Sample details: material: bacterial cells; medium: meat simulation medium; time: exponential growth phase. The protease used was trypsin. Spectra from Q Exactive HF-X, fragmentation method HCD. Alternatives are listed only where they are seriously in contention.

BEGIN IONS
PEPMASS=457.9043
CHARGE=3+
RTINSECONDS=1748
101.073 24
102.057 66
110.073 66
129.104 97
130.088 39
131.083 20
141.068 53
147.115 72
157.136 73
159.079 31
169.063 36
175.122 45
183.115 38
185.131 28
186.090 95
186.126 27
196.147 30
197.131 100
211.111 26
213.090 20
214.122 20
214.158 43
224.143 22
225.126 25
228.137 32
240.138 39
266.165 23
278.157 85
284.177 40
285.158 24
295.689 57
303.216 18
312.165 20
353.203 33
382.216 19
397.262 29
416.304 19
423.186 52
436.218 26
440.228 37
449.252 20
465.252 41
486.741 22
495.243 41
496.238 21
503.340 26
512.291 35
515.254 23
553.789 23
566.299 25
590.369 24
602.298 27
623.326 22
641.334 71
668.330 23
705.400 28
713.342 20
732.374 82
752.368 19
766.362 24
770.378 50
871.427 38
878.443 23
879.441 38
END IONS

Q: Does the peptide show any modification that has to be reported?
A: No modification to report.

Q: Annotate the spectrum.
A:
147.115	y1
284.177	y2
397.262	y3
512.291	y4
641.334	y5
770.378	y6
871.427	y7
436.218	y7 2+
486.741	y8 2+
515.254	y9 2+
129.104	y1-H2O
130.088	y1-NH3
266.165	y2-H2O
623.326	y5-H2O
312.165	y5-H2O 2+
752.368	y6-H2O
224.143	b2-H2O
225.126	b2-NH3
382.216	b4-H2O
101.073	a1
214.158	a2
102.057	imm E
110.073	imm H

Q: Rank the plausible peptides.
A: QLTGTTEEDLHK (99%)

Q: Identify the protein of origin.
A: Trigger factor (tig, A0A4R9CHU2, Carnobacterium divergens), residues 336 to 347.

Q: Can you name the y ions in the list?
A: y1, y2, y3, y4, y5, y6, y7, y8 and y9.